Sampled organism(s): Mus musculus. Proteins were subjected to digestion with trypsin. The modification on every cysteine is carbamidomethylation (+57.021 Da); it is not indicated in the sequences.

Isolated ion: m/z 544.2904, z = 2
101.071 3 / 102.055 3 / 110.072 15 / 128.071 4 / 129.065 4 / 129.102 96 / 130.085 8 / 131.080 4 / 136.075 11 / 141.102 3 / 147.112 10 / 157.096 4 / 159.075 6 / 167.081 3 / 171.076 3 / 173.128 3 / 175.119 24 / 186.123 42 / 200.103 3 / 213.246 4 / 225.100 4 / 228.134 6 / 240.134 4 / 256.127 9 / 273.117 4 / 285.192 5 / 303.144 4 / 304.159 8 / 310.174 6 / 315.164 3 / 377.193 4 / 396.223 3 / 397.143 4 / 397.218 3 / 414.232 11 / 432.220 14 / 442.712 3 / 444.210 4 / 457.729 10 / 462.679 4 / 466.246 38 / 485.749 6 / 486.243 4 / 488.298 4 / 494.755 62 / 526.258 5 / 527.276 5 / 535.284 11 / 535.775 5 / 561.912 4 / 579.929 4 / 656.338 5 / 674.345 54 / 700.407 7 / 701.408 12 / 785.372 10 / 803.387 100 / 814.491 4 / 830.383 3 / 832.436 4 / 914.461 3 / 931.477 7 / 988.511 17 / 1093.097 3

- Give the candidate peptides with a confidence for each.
  VGKEEIQER
Certainty: near certain

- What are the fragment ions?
  immonium Q (101.071), immonium E (102.055), a2 (129.102), b2 (157.096), y1 (175.119), int GK (186.123), b3 (285.192), y2 (304.159), int GKE (315.164), b4-H2O (396.223), b4 (414.232), y3 (432.220), int GKEE (444.210), y7-NH3++ (457.729), y7++ (466.246), y8-H2O++ (485.749), y8-NH3++ (486.243), y8++ (494.755), p-H2O++ (535.284), p-NH3++ (535.775), y5-H2O (656.338), y5 (674.345), y6-H2O (785.372), y6 (803.387), y7-NH3 (914.461), y7 (931.477), y8 (988.511)

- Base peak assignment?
  For m/z 803.387, the assignment is y6: the last 6 residues (EEIQER), charge 1+.

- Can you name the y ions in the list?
  y1, y2, y3, y5, y6, y7 and y8.